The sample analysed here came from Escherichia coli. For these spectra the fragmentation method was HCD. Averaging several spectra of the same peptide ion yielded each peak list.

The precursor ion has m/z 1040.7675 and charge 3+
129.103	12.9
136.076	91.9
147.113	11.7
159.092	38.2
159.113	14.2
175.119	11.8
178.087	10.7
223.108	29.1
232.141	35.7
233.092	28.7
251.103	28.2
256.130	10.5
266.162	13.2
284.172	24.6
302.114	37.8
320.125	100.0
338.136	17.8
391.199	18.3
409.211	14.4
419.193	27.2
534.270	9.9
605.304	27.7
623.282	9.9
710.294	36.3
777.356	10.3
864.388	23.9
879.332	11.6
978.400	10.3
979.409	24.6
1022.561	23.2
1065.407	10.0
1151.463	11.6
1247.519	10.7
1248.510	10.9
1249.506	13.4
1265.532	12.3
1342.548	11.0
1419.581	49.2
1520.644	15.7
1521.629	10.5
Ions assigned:
mz,ion
129.103,y1-H2O
136.076,imm(Y)
147.113,y1
159.092,imm(W)
223.108,a2
233.092,b2-H2O
251.103,b2
256.130,int. TPG
266.162,y2-H2O
284.172,y2
320.125,b3-H2O
338.136,b3
419.193,b4-H2O
534.270,y4
605.304,y5
623.282,b5
710.294,y14++
777.356,y7
864.388,y8
979.409,y9
1151.463,y11
1249.506,y23++
1342.548,y24++
1419.581,y14
1520.644,y15
1521.629,y15 iso1
Plausible peptides:
- YSSVWFDSNDHYVTPGNGDDSGDASYHK | 99%
Modified residues: none | Monoisotopic mass: 3119.2806 Da | Matched intensity: 75% | Residues the ladder does not order: Y1-S2, F6-V13, P15-N17, G18-D19, G22-D23, S25-Y26